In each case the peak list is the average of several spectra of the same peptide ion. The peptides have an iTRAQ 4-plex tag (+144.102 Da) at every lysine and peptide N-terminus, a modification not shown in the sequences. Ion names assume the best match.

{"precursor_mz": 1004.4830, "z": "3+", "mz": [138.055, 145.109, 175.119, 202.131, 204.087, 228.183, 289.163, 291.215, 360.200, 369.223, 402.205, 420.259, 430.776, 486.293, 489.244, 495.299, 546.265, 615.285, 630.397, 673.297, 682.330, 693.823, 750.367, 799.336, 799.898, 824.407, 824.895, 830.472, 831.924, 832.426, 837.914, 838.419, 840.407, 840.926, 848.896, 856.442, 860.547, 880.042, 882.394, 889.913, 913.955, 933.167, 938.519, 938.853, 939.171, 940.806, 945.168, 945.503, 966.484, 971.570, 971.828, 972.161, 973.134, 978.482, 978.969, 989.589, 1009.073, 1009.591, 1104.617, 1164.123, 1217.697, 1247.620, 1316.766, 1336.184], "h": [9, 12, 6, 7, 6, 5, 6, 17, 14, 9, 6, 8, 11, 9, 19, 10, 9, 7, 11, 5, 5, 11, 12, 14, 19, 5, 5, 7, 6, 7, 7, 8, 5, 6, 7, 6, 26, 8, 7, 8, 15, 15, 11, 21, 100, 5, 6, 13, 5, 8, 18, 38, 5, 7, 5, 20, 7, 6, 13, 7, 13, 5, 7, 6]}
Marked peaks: 291.22: y1, 420.26: y2, 860.55: y5, 430.78: y5^2, 989.59: y6, 495.30: y6^2, 1104.62: y7, 1217.70: y8, 1316.77: y9, 880.04: y12^2, 1009.07: y14^2, 202.13: b1, 289.16: b2, 360.20: b3, 489.24: b4, 546.27: b5, 971.57: y6-18, 486.29: y6-18^2, 615.29: b6-98, 848.90: b14-98^2, 1247.62: b20-98^2, 971.83: parent-98^3, 145.11: intact tag, 972.16: parent-98^3+i, 1009.59: y14^2+i
Leading candidate: GSAEGS[Phospho]S[Phospho]DEEGKLVIDEPAKEK
Estimated confidence: 99%
Next best: -
Molecular formula: C110[13C]12H205N29[15N]4O50P2; Cleavages seen: 14 of 21; Protein match: Hepatoma-derived growth factor (Hdgf, P51859); Protein's organism: Mus musculus

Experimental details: The analysed material came from Mus musculus. Spectra were acquired by HCD fragmentation.